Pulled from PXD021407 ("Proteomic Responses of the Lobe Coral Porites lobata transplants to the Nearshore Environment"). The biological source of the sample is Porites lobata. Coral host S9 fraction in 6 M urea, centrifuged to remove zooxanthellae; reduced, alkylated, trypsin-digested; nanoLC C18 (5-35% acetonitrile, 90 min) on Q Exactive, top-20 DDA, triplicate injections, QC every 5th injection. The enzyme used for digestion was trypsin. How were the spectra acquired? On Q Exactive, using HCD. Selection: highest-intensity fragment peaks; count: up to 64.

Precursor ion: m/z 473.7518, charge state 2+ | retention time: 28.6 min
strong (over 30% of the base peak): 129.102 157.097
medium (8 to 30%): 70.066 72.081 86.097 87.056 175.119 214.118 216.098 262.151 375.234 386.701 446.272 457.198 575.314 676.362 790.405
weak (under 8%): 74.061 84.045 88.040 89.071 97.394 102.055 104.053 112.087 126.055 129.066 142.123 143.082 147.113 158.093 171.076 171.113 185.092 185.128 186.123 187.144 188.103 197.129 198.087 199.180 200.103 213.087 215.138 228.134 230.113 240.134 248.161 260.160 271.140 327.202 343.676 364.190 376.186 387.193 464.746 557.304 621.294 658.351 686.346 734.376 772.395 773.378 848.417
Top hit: GVNTEALSR, 99%
Modified residues: none; Share of listed intensity explained: 74%; Order not shown by the fragments: G1-V2
Assigned peaks: Imm-V = 72.081, Imm-T = 74.061, Imm-E-18 = 84.045, Imm-L/I = 86.097, Imm-N = 87.056, Imm-E = 102.055, Imm-R-17 = 112.087, a2 = 129.102, b2 = 157.097, y1-17 = 158.093, y1 = 175.119, internal AL = 185.128, internal VN-28 = 186.123, internal NT-28 = 188.103, internal NT-18 = 198.087, internal VN = 214.118, internal NT = 216.098, y2 = 262.151, b3 = 271.140, y3 = 375.234, y7-18^2 = 386.701, y7-17^2 = 387.193, y4 = 446.272, p-18^2 = 464.746, y5-18 = 557.304, y5 = 575.314, y6-18 = 658.351, y6 = 676.362, y7-17 = 773.378, y7 = 790.405